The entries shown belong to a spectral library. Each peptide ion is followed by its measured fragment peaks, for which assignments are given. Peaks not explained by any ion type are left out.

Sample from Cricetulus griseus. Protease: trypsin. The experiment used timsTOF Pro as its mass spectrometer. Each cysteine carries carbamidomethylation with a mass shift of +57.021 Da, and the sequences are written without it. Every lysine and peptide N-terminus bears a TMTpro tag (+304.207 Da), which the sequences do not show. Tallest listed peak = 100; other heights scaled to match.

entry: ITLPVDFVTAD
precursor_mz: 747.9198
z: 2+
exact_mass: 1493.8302
mzs: [120.082, 169.135, 183.113, 197.129, 201.124, 205.083, 305.217, 306.130, 312.157, 390.302, 418.301, 425.240, 459.223, 463.222, 501.333, 519.343, 604.436, 614.416, 632.429, 729.474, 800.553, 828.549, 943.579, 1090.648, 1189.712, 1290.764]
intensities: [68, 30, 5, 8, 3, 6, 1, 2, 18, 3, 12, 2, 3, 1, 3, 19, 10, 11, 100, 8, 3, 20, 77, 19, 2, 4]
ion: ["immonium F", "internal PV-28", "internal VT-18", "internal PV", "internal VT", "y2", "intact tag", "y3", "internal PVD", "a1", "b1", "internal LPVD", "internal PVDF", "internal DFVT", "b2-18", "b2", "a3", "b3-18", "b3", "b4", "a5", "b5", "b6", "b7", "b8", "b9"]
Conf.: secure

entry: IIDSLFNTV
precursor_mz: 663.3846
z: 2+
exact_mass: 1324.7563
mzs: [120.082, 219.132, 305.214, 315.161, 316.152, 390.308, 418.298, 531.379, 646.406, 705.447, 715.430, 733.441, 818.530, 828.514, 846.524, 993.591, 1107.631]
intensities: [100, 3, 3, 3, 2, 8, 25, 9, 36, 9, 16, 65, 17, 14, 49, 6, 3]
ion: ["immonium F", "y2", "intact tag", "y3-18", "y3-17", "a1", "b1", "b2", "b3", "a4", "b4-18", "b4", "a5", "b5-18", "b5", "b6", "b7"]
Conf.: secure

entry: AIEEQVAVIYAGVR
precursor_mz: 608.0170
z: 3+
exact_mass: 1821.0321
mzs: [136.077, 305.212, 376.253, 402.245, 461.337, 489.333, 565.309, 590.382, 618.377, 678.394, 747.416, 777.458, 848.495, 875.481, 947.574, 1045.597]
intensities: [100, 8, 25, 10, 9, 38, 18, 6, 77, 34, 54, 35, 81, 48, 8, 6]
ion: ["immonium Y", "intact tag", "b1", "y4", "a2", "b2", "y5", "a3", "b3", "y6", "b4", "y7", "y8", "b5", "y9", "b7"]
Conf.: secure

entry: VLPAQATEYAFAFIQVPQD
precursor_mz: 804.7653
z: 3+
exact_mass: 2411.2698
mzs: [120.082, 136.077, 191.119, 198.124, 207.114, 213.089, 219.114, 226.120, 228.135, 231.099, 235.109, 244.095, 262.106, 297.157, 342.128, 359.156, 376.290, 389.220, 404.283, 437.218, 453.213, 458.222, 460.258, 465.195, 489.370, 517.365, 598.286, 614.415, 685.454, 785.519, 813.513, 884.552, 957.610, 967.582, 985.599, 1096.633, 1114.642, 1259.695, 1277.709, 1348.749, 1477.806, 1495.801, 1566.838]
intensities: [67, 53, 34, 27, 9, 5, 36, 26, 7, 12, 7, 19, 11, 9, 10, 54, 6, 8, 19, 5, 4, 5, 4, 4, 3, 97, 4, 3, 76, 4, 79, 61, 7, 62, 39, 100, 51, 10, 56, 49, 5, 7, 7]
ion: ["immonium F", "immonium Y", "internal AF-28", "internal PQ-28", "internal YA-28", "internal TE-18", "internal AF", "internal PQ", "internal QV", "internal TE", "internal YA", "y2-18", "y2", "internal PAQ", "y3-17", "y3", "a1", "internal FIQ", "b1", "internal AFAF", "internal YAFA", "y4", "internal AFIQ", "internal ATEY", "a2", "b2", "internal PAQATE", "b3", "b4", "a5", "b5", "b6", "a7", "b7-18", "b7", "b8-18", "b8", "b9-18", "b9", "b10", "b11-18", "b11", "b12"]
Conf.: secure